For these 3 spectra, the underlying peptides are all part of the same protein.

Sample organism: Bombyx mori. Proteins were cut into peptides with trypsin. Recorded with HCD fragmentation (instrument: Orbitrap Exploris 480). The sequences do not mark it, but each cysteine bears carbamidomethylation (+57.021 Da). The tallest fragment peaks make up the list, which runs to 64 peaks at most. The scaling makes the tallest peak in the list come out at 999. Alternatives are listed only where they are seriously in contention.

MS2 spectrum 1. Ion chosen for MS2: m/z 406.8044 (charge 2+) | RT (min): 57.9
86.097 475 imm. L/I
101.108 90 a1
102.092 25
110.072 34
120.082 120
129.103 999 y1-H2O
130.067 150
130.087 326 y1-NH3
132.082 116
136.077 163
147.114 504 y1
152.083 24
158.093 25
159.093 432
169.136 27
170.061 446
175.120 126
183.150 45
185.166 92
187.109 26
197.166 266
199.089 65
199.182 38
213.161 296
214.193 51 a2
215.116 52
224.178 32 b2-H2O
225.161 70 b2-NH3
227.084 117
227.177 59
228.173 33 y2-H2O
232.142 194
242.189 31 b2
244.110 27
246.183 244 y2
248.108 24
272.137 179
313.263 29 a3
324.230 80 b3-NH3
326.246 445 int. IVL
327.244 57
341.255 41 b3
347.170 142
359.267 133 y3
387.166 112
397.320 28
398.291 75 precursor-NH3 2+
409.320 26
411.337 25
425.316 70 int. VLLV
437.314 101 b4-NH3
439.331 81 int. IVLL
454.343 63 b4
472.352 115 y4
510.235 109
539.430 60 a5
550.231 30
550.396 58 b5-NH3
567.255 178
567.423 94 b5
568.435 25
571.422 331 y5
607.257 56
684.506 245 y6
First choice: KIVLLVK (0.99)

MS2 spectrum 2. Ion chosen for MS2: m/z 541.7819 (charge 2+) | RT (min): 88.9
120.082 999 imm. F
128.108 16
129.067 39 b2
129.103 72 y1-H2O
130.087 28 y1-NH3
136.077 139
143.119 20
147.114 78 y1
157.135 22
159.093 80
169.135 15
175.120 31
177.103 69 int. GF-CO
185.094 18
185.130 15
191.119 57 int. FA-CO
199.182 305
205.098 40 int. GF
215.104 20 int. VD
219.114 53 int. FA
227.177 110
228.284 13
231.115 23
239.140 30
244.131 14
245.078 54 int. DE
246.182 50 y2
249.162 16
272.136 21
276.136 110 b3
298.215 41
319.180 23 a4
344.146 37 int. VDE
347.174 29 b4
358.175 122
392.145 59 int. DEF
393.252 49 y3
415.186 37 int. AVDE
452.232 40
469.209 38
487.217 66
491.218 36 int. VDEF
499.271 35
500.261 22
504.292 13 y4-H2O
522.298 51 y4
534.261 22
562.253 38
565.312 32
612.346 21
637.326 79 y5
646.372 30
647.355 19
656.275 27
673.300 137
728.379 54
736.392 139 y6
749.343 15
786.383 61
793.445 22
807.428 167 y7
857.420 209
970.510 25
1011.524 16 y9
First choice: AGFAVDEFVK (0.99)

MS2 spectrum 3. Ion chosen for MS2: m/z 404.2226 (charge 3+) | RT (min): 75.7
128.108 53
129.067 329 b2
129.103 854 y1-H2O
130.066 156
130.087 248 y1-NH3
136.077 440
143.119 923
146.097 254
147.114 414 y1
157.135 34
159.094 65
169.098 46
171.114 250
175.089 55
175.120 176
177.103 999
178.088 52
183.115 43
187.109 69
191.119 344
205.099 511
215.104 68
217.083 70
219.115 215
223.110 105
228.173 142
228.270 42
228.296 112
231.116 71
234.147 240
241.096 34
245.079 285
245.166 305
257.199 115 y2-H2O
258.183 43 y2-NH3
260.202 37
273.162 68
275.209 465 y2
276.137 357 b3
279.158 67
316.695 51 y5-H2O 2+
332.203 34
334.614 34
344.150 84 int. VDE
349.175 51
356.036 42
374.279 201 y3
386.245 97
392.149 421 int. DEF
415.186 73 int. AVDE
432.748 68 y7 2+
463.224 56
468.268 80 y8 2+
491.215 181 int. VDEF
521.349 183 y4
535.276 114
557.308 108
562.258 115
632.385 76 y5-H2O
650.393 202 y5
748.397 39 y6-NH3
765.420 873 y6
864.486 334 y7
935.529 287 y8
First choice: AGFAVDEFVKK (0.99)

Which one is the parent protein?
6-phosphogluconate dehydrogenase, decarboxylating (733113, Q1HPX8).

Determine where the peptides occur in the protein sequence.
KIVLLVK (72-78), AGFAVDEFVK (79-88), AGFAVDEFVKK (79-89).

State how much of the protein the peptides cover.
18 of 483 residues covered (4%).